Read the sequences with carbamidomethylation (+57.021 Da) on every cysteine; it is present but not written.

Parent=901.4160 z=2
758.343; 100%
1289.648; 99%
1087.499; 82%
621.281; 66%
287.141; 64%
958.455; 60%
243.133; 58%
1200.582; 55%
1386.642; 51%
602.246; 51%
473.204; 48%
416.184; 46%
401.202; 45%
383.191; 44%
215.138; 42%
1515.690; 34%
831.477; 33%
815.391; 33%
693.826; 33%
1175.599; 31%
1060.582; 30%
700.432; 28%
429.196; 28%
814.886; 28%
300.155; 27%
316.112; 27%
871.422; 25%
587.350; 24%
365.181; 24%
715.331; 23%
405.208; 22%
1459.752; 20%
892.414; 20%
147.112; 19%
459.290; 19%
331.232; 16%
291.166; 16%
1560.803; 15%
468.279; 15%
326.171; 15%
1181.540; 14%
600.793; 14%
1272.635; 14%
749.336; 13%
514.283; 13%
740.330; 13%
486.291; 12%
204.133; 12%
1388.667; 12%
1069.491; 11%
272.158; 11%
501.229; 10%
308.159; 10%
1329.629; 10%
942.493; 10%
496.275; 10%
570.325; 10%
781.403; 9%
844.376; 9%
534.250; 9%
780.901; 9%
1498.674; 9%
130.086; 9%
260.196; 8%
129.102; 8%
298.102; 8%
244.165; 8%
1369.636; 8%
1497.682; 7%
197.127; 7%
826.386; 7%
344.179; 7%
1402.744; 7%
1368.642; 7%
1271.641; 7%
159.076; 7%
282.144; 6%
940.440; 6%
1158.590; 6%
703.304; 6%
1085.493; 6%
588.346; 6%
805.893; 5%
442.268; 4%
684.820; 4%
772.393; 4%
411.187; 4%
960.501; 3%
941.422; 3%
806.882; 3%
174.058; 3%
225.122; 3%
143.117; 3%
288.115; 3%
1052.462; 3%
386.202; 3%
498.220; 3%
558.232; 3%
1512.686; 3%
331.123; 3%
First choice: [Acetyl]-MIEGEIESLHSENSGK
Estimated probability: 0.99
Also possible: none in contention
Mods: acetylation on the N-terminus
Molecular formula: C74H120N20O30S
Calculated mass: 1800.8200 Da
Explained intensity: 64%
Protein match: Ubiquitin carboxyl-terminal hydrolase 25 (USP25, Q9UHP3)
Location: 341-356
Matched peaks:
  147.112 y1
  204.133 y2
  291.166 y3
  405.208 y4
  534.250 y5
  621.281 y6
  758.343 y7
  871.422 y8
  958.455 y9
  1087.499 y10
  1200.582 y11
  600.793 y11^2+
  1329.629 y12
  1386.642 y13
  693.826 y13^2+
  1515.690 y14
  814.886 y15^2+
  174.058 b1
  287.141 b2
  416.184 b3
  473.204 b4
  602.246 b5
  715.331 b6
  844.376 b7
  1181.540 b10
  129.102 y1-H2O
  130.086 y1-NH3
  740.330 y7-H2O
  940.440 y9-H2O
  941.422 y9-NH3
  1069.491 y10-H2O
  1368.642 y13-H2O
  684.820 y13-H2O^2+
  1497.682 y14-H2O
  1498.674 y14-NH3
  749.336 y14-H2O^2+
  805.893 y15-H2O^2+
  892.414 prec-H2O^2+
  215.138 internal IE-CO
  225.122 internal IE-H2O
  243.133 internal IE
  282.144 internal IEG-H2O
  298.102 internal EGE-H2O
  300.155 internal IEG
  316.112 internal EGE
  331.123 internal SEN
  429.196 internal IEGE
  815.391 y15^2+ isotope
  1369.636 y13-H2O isotope

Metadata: In terms of species, the sample is from Homo sapiens. Fragmentation was carried out by HCD.